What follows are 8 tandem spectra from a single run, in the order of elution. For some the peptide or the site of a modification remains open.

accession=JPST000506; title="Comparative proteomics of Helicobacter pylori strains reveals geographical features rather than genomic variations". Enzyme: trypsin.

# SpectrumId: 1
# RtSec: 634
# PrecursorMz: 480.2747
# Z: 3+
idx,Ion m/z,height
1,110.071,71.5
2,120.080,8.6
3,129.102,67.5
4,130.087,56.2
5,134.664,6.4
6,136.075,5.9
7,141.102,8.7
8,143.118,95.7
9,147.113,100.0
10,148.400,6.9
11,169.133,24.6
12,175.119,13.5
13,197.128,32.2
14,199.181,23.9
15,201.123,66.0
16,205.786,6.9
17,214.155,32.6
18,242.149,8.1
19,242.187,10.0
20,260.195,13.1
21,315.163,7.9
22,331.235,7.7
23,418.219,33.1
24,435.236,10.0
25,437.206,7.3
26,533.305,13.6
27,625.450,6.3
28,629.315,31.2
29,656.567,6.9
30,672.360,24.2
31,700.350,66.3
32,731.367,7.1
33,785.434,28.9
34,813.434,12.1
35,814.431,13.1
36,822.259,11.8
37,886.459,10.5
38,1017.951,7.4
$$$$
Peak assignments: -
Sequences that fit: no confident match

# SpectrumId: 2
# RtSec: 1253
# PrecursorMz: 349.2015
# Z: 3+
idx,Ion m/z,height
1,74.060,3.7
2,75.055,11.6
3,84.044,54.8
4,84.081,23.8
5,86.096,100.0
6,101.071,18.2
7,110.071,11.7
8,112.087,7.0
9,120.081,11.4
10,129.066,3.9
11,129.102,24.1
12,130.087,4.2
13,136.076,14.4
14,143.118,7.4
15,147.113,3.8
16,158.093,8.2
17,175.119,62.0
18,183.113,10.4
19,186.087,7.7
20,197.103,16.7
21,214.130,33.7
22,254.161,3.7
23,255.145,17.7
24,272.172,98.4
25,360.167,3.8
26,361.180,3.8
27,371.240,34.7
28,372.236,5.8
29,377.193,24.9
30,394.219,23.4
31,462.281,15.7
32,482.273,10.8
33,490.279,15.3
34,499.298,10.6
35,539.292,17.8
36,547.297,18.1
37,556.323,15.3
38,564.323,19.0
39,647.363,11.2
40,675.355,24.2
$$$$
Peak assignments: {"175.119": "y1", "272.172": "y2", "371.240": "y3", "499.298": "y4", "556.323": "y5", "214.130": "b2", "377.193": "b3", "490.279": "b4", "547.297": "b5", "675.355": "b6", "158.093": "y1-NH3", "254.161": "y2-H2O", "255.145": "y2-NH3", "482.273": "y4-NH3", "539.292": "y5-NH3", "197.103": "b2-NH3", "360.167": "b3-NH3", "462.281": "a4", "647.363": "a6", "186.087": "internal GQ", "84.044": "imm Q-NH3", "86.096": "imm L/I", "101.071": "imm Q", "112.087": "imm R-NH3", "136.076": "imm Y"}
Sequences that fit:
#1 GRYIGQVPR 0.99
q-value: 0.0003

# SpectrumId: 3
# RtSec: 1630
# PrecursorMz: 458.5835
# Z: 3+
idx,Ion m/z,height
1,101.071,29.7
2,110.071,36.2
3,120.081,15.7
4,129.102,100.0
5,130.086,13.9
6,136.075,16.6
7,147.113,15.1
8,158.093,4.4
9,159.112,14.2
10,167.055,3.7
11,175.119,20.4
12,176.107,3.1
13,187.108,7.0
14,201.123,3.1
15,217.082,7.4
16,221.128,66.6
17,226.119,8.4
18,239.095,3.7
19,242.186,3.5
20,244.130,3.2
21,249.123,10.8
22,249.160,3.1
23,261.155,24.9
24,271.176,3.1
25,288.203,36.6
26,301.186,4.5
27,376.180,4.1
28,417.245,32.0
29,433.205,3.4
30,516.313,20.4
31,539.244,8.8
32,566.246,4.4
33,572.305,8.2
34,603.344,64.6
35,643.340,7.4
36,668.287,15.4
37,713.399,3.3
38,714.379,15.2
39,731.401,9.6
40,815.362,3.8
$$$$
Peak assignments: {"175.119": "y1", "288.203": "y2", "417.245": "y3", "516.313": "y4", "603.344": "y5", "731.401": "y6", "242.186": "b2", "572.305": "b5", "643.340": "b6", "158.093": "y1-NH3", "271.176": "y2-NH3", "713.399": "y6-H2O", "714.379": "y6-NH3", "101.071": "imm Q"}
Sequences that fit:
#1 IKTDNAQSVEIR 0.98
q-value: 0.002

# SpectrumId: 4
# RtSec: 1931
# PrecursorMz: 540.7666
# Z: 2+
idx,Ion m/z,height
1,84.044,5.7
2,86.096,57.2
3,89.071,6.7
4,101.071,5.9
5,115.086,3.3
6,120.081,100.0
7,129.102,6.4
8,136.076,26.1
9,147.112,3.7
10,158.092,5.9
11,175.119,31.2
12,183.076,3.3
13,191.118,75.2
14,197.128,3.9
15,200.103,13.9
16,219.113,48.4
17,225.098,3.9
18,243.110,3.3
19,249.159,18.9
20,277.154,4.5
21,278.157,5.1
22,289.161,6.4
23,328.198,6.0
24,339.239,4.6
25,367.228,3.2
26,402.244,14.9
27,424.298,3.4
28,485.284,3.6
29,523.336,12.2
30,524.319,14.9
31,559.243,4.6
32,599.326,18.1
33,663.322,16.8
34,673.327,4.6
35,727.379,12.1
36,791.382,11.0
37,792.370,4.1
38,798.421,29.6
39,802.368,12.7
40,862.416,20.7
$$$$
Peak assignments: {"175.119": "y1", "289.161": "y2", "402.244": "y3", "663.322": "y5", "791.382": "y6", "862.416": "y7", "219.113": "b2", "792.370": "b7", "158.092": "y1-NH3", "485.284": "y4-CH4SO", "599.326": "y5-CH4SO", "727.379": "y6-CH4SO", "798.421": "y7-CH4SO", "191.118": "a2", "200.103": "internal AQ", "243.110": "internal QN", "84.044": "imm Q-NH3", "86.096": "imm L/I", "101.071": "imm Q", "120.081": "imm F"}
Sequences that fit:
#1 AFAQNM(ox)LNR 0.99
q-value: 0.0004

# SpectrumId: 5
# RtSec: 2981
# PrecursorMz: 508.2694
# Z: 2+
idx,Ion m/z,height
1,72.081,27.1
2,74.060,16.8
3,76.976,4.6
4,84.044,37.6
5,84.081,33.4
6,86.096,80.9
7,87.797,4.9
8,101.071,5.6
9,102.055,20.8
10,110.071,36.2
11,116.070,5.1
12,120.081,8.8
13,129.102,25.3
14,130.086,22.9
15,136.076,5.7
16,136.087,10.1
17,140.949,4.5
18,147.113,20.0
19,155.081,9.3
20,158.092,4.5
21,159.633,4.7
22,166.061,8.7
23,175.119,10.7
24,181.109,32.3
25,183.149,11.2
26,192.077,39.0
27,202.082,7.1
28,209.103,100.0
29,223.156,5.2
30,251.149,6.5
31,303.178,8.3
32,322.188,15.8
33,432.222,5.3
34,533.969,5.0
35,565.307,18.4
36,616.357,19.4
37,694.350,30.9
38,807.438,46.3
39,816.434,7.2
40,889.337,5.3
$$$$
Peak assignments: {"175.119": "y1", "565.307": "y4", "694.350": "y5", "807.438": "y6", "209.103": "b2", "322.188": "b3", "158.092": "y1-NH3", "181.109": "a2", "223.156": "internal HL-CO", "251.149": "internal HL", "84.044": "imm E-H2O", "86.096": "imm L/I", "102.055": "imm E", "110.071": "imm H", "136.076": "imm Y"}
Sequences that fit:
#1 AHLEYLNR 0.75

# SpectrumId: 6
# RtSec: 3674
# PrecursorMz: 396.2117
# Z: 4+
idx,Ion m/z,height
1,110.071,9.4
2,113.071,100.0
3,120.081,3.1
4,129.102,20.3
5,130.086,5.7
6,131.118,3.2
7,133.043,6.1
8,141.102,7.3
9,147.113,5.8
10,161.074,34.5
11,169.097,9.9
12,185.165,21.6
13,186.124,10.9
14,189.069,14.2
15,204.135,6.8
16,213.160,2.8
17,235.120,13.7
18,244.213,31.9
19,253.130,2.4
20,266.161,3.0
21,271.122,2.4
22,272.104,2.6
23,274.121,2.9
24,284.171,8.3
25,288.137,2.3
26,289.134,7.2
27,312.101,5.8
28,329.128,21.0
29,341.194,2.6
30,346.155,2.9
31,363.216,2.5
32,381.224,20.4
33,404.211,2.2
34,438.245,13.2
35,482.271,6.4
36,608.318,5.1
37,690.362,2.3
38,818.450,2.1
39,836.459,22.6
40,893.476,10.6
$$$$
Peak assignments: -
Sequences that fit: unassigned

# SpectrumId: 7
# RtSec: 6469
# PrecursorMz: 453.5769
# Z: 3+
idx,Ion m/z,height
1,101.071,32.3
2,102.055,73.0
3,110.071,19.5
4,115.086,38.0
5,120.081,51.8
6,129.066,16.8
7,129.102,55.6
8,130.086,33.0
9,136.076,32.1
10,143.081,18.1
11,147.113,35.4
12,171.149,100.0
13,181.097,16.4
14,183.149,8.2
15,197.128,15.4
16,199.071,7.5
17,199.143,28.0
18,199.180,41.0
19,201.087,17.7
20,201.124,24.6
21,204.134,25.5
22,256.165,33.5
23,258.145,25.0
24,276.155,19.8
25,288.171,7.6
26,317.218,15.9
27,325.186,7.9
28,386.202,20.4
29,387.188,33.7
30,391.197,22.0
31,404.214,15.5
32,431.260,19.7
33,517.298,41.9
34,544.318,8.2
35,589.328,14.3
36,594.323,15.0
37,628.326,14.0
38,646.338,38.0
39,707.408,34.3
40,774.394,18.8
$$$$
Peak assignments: {"147.113": "y1", "276.155": "y2", "404.214": "y3", "517.298": "y4", "646.338": "y5", "774.394": "y7", "143.081": "b2", "256.165": "b3", "129.102": "y1-H2O", "130.086": "y1-NH3", "258.145": "y2-H2O", "386.202": "y3-H2O", "387.188": "y3-NH3", "628.326": "y5-H2O", "115.086": "a2", "101.071": "imm Q", "102.055": "imm E"}
Sequences that fit:
#1 AAILSEGAEIQEK 0.99
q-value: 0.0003

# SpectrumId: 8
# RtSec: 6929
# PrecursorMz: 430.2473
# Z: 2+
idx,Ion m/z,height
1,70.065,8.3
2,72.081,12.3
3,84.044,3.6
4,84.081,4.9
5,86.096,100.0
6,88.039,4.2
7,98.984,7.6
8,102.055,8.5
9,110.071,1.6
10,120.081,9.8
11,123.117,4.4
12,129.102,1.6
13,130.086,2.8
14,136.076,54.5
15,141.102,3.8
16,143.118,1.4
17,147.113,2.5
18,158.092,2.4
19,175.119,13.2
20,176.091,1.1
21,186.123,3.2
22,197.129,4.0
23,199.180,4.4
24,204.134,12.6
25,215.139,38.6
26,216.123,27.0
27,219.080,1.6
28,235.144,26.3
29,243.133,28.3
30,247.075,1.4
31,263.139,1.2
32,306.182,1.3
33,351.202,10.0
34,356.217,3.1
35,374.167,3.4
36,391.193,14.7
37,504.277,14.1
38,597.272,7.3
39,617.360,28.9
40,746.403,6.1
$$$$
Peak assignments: {"175.119": "y1", "391.193": "y3", "504.277": "y4", "617.360": "y5", "746.403": "y6", "243.133": "b2", "356.217": "b3", "158.092": "y1-NH3", "374.167": "y3-NH3", "215.139": "a2", "84.044": "imm E-H2O", "86.096": "imm L/I", "102.055": "imm E"}
Sequences that fit:
#1 LELLSER 0.90
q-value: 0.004